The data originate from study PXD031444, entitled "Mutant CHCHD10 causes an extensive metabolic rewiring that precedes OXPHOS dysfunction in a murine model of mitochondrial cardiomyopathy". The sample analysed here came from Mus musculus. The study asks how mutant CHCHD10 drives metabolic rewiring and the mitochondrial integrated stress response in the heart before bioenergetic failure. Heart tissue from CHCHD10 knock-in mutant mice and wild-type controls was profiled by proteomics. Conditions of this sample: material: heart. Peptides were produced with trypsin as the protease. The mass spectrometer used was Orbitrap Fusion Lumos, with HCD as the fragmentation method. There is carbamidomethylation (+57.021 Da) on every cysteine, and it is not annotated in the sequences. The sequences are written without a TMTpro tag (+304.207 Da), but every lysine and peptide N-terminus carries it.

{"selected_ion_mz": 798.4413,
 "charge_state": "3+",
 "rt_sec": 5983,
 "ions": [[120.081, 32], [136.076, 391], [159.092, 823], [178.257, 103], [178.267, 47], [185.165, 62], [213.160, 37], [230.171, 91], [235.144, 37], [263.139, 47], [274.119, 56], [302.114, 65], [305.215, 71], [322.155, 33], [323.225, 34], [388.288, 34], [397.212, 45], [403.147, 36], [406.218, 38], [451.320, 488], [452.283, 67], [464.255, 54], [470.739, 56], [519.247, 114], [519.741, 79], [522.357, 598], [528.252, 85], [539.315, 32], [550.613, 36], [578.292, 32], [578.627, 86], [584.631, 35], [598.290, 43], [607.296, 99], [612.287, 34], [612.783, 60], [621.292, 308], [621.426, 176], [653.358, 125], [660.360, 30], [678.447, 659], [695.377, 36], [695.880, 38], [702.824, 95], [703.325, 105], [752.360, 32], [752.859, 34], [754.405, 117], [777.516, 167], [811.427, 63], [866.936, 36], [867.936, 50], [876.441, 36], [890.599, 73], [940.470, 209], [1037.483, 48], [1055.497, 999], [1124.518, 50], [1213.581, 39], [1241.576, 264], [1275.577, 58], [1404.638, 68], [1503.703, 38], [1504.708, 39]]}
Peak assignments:
F immonium: 120.081
Y immonium: 136.076
W immonium: 159.092
int. VL-CO: 185.165
int. VL: 213.160
int. YV-CO: 235.144
int. YV: 263.139
int. DW-CO: 274.119
int. DW: 302.114
cleaved tag: 305.215
int. TGED: 403.147
y1+: 451.320
b1+: 452.283
y2+: 522.357
b2+: 539.315
y3+: 621.426
b3+: 653.358
y4+: 678.447
b4+: 754.405
y5+: 777.516
b5+: 811.427
y6+: 890.599
b6+: 940.470
b7-H2O+: 1037.483
b7+: 1055.497
a8+: 1213.581
b8+: 1241.576
b9+: 1404.638
b10+: 1503.703
b10+ isotope: 1504.708
Matches: {"FSNTGEDWYVLVGVAK": "99%"}
Elemental formula: C99[13C]14H171N21[15N]4O31 | Calculated monoisotopic mass: 2392.2924 Da | Mass error: +4.0 ppm | Matched intensity: 73% | Cleavages seen: 15 of 15 | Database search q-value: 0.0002 | Observed mass: 2392.302 Da | Order not shown by the fragments: none